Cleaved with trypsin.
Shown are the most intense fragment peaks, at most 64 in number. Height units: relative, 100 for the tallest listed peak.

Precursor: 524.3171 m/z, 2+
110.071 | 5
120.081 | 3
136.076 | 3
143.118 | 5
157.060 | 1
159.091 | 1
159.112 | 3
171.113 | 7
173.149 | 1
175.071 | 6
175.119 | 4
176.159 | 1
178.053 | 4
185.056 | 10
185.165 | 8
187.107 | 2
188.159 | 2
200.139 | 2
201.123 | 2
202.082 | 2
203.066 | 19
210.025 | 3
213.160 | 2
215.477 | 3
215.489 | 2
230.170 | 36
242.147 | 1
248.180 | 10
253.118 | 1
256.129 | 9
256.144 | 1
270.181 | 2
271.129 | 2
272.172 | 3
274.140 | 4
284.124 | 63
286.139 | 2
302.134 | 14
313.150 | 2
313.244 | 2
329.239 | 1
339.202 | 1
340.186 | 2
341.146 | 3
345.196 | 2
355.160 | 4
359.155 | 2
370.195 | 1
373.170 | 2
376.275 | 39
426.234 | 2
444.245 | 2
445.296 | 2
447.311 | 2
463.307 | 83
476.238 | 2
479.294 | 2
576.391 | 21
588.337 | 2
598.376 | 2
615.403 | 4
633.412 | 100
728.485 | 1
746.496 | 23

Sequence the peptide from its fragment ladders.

Precursor (2+) at m/z 524.3171: neutral mass 1046.620 Da.

y ions in order from the C-terminus, measured from water plus a proton (19.018):
y1 376.275: +357.257 = K(+229.16)
y2 463.307: +87.032 = S
y3 576.391: +113.084 = L/I
y4 633.412: +57.021 = G
y5 746.496: +113.084 = L/I
What is left from the last y ion to MH+: 301.13 = an unresolved gap

b-ion series, N-terminus onward, starting at 1.007 (a proton):
b2 203.066: +202.059 = tentatively A + M, or D + S, order unknown
b3 302.134: +99.068 = V

Sequence with mass gaps: <gap 202.059>VLGLSK(tmt). L is written for L/I.

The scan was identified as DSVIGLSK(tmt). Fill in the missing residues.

DS weighs 202.059, for the gap of 202.059.
Calculated mass 1046.617 Da; observed 1046.620 Da.

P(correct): 99%
Ions assigned:
* 376.28 = y1
* 463.31 = y2
* 576.39 = y3
* 633.41 = y4
* 746.50 = y5
* 203.07 = b2
* 302.13 = b3
* 445.30 = y2-H2O
* 615.40 = y4-H2O
* 728.49 = y5-H2O
* 185.06 = b2-H2O
* 284.12 = b3-H2O
* 175.07 = a2
* 274.14 = a3
* 143.12 = internal IG-CO
* 159.11 = internal SV-CO
* 171.11 = internal IG
* 185.17 = internal VI-CO
* 187.11 = internal SV
* 201.12 = internal LS
* 213.16 = internal VI
* 270.18 = internal VIG
* 230.17 = intact tag